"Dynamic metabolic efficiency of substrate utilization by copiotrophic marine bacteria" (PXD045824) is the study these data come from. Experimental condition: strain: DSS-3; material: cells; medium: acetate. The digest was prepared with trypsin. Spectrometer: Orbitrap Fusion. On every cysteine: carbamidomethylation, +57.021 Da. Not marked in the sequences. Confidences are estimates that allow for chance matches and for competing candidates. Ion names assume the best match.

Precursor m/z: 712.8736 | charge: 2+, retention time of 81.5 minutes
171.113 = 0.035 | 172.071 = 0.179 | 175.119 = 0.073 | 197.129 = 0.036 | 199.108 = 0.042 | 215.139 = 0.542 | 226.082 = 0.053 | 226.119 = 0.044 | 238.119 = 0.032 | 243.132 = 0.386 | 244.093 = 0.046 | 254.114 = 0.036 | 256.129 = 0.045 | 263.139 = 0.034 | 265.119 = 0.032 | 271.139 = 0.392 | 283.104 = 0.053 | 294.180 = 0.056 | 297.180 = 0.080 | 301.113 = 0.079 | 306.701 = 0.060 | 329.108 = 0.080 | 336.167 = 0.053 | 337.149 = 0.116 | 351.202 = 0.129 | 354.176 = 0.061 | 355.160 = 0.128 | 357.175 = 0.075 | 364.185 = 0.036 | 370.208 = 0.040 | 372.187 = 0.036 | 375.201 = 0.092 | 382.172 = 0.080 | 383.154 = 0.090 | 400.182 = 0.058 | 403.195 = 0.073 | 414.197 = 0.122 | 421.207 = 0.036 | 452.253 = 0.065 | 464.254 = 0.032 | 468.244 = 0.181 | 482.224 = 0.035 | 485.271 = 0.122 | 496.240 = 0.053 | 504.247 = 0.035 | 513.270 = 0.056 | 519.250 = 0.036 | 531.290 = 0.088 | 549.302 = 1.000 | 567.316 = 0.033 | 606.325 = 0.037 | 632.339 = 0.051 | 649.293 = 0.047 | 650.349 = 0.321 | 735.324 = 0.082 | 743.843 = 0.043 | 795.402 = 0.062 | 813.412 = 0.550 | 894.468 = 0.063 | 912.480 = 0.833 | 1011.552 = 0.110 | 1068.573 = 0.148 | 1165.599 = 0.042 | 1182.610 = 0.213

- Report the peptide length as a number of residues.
  Residue count: 13.

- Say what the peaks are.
  294.180 (y2+ +FK), 351.202 (y3+ +G), 452.253 (y4+ +T), 549.302 (y5+ +P), 650.349 (y6+ +T), 813.412 (y7+ +Y), 912.480 (y8+ +V), 1011.552 (y9+ +V), 1068.573 (y10+ +G), 1182.610 (y11+ +N), 243.132 (b2+ +LE), 357.175 (b3+ +N), 414.197 (b4+ +G), 513.270 (b5+ +V), 531.290 (y5-H2O+), 632.339 (y6-H2O+), 795.402 (y7-H2O+), 894.468 (y8-H2O+), 1165.599 (y11-NH3+), 496.240 (b5-NH3+), 215.139 (a2+), 485.271 (a5+), 171.113 (int(TP-CO)), 172.071 (int(NG)), 199.108 (int(TP)), 226.082 (int(EN-H2O)), 238.119 (int(PTG-H2O)), 244.093 (int(EN)), 256.129 (int(PTG)), 263.139 (int(VY)), 265.119 (int(YT)), 271.139 (int(NGV)), 283.104 (int(ENG-H2O)), 301.113 (int(ENG)), 364.185 (int(VYT)), 370.208 (int(NGVV)), 400.182 (int(ENGV)), 403.195 (int(PTGF))

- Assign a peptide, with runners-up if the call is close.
  LENGVVYTPTGFK
Confidence: 99%

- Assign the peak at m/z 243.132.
  mz=243.132; ion=b2+; description=the first 2 residues (LE), charge 1+

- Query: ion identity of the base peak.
  It is y5+ at m/z 549.302: the last 5 residues (PTGFK), charge 1+.

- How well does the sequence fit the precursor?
  Error in ppm: -1.5 (calculated m/z 712.8746).

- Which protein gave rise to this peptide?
  3-methylmercaptopropionyl-CoA dehydrogenase (SPO2915, Q5LPD3, Ruegeria pomeroyi), residues 66 to 78.